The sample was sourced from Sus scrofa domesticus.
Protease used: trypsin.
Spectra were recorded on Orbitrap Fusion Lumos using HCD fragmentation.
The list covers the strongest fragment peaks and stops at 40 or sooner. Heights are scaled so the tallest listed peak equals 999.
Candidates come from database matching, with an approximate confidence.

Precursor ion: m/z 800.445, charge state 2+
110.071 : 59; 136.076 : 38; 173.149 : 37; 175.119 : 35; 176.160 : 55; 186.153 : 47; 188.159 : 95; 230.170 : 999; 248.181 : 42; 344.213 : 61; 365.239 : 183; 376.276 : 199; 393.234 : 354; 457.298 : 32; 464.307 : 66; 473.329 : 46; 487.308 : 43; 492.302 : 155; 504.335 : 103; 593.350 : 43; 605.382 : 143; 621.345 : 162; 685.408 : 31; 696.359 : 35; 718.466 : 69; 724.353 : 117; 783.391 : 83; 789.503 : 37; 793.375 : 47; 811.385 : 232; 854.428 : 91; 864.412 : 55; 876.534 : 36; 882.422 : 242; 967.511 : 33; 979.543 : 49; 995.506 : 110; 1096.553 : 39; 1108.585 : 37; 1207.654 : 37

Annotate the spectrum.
{"Y immonium": 136.076, "whole tag": 230.170, "a(1)": 365.239, "y(1)": 376.276, "b(1)": 393.234, "a(2)": 464.307, "y(2)-NH3": 487.308, "b(2)": 492.302, "y(2)": 504.335, "a(3)": 593.350, "y(3)": 605.382, "b(3)": 621.345, "a(4)": 696.359, "y(4)": 718.466, "b(4)": 724.353, "a(5)": 783.391, "y(5)": 789.503, "b(5)-H2O": 793.375, "b(5)": 811.385, "a(6)": 854.428, "b(6)-H2O": 864.412, "y(6)": 876.534, "b(6)": 882.422, "a(7)": 967.511, "y(7)": 979.543, "b(7)": 995.506, "b(8)": 1096.553, "y(8)": 1108.585, "y(9)": 1207.654}

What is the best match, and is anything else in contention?
(tmt)-YVECSALTQK(tmt)
Conf.: very strong, 99%

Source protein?
Cell division control protein 42 homolog (CDC42, Q007T2), residues 154 to 163 (not unique: other genes encoding it, 4).

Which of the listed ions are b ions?
b1, b2, b3, b4, b5, b6, b7 and b8.